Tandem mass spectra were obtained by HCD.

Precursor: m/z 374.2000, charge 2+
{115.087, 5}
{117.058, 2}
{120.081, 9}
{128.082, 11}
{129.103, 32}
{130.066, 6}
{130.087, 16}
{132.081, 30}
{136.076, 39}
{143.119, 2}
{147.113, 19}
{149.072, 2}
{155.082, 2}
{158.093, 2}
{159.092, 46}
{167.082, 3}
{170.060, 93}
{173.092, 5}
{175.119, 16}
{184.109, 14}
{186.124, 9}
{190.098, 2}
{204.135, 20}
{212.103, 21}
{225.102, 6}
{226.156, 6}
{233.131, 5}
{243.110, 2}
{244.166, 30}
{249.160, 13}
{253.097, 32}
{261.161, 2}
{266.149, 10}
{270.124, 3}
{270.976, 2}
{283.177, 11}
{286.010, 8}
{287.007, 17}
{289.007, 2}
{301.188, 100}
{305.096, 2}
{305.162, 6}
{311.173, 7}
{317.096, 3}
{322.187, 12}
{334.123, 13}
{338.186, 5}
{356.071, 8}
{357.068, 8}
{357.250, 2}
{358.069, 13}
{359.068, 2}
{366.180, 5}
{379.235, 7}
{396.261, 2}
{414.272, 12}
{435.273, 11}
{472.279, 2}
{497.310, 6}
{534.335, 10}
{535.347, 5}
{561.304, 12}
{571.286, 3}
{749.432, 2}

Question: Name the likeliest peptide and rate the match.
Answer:
- WM[Oxidation]IPGK, 0.90

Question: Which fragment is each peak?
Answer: [(301.188, "y3"), (159.092, "W immonium"), (129.103, "y1-H2O"), (204.135, "y2"), (147.113, "y1"), (130.087, "y1-NH3"), (334.123, "b2"), (561.304, "y5"), (414.272, "y4"), (283.177, "y3-H2O"), (186.124, "y2-H2O"), (497.310, "y5-CH4SO"), (270.124, "b2-CH4SO"), (396.261, "y4-H2O")]